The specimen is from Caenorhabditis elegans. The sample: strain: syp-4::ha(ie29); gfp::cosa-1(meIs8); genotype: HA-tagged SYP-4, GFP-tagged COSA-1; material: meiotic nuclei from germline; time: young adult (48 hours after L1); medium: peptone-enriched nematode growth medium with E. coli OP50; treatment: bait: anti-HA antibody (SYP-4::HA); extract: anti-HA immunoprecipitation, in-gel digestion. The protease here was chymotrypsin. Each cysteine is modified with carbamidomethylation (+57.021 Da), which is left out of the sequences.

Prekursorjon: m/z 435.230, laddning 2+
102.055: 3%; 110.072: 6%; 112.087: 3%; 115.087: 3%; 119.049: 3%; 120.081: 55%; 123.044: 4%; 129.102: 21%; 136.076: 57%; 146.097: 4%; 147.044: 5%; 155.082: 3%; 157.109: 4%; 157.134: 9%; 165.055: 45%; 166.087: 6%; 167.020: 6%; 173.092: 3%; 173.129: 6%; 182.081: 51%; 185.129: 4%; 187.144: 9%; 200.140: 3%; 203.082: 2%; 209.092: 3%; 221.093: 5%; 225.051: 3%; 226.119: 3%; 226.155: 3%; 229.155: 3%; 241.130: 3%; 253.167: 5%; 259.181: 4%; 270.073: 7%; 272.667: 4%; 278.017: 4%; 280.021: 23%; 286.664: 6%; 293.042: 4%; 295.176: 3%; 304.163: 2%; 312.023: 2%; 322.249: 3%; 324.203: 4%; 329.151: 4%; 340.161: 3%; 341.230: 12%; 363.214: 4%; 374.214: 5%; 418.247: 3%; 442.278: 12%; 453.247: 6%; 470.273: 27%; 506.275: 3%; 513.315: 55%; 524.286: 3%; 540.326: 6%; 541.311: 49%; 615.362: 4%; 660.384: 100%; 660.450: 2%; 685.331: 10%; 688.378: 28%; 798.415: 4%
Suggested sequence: ALREAFY
Estimated probability: 0.99
Chemical formula: C41H60N10O11; Cleavages seen: 6 of 6; Protein's organism: Caenorhabditis elegans; Observed mass: 868.445 Da; Peptide ends: one end was not made by the enzyme; Residues whose order the peaks leave open: none
Assigned peaks:
| m/z | ion |
|---|---|
| 102.055 | Imm-E |
| 112.087 | Imm-R-NH3 |
| 120.081 | Imm-F |
| 136.076 | Imm-Y |
| 157.134 | a2+ |
| 182.081 | y1+ |
| 185.129 | b2+ |
| 324.203 | b3-NH3+ |
| 329.151 | y2+ |
| 341.230 | b3+ |
| 442.278 | a4+ |
| 453.247 | b4-NH3+ |
| 470.273 | b4+ |
| 513.315 | a5+ |
| 524.286 | b5-NH3+ |
| 541.311 | b5+ |
| 660.384 | a6+ |
| 685.331 | y5+ |
| 688.378 | b6+ |
| 798.415 | y6+ |